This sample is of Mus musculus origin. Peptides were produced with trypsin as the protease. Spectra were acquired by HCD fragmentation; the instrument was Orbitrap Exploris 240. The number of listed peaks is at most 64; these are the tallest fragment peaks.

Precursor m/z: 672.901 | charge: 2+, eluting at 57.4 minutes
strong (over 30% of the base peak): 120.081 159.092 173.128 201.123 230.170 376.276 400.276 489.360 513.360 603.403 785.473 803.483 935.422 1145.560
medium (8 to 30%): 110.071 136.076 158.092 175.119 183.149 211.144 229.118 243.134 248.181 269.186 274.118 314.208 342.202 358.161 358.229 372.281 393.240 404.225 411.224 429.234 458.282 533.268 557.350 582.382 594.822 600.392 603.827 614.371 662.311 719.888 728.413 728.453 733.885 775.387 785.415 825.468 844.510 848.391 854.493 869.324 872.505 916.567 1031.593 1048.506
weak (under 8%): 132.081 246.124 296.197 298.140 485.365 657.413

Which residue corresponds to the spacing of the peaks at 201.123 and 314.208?
Gap: 113.085 | Match: leucine or isoleucine (L/I) | Residue mass: 113.084

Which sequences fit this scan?
SLLDLEANIK[TMT6plex]
Confidence: 99%

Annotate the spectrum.
a2	173.128
b2	201.123
cleaved tag	230.170
b3-H2O	296.197
b3	314.208
internal-LLD	342.202
internal-DLE	358.161
y1	376.276
y5-H2O^2+	393.240
b4-H2O	411.224
b4	429.234
y2	489.360
y3	603.403
y4-NH3	657.413
y5-H2O	785.473
y5	803.483
y6	916.567
y7	1031.593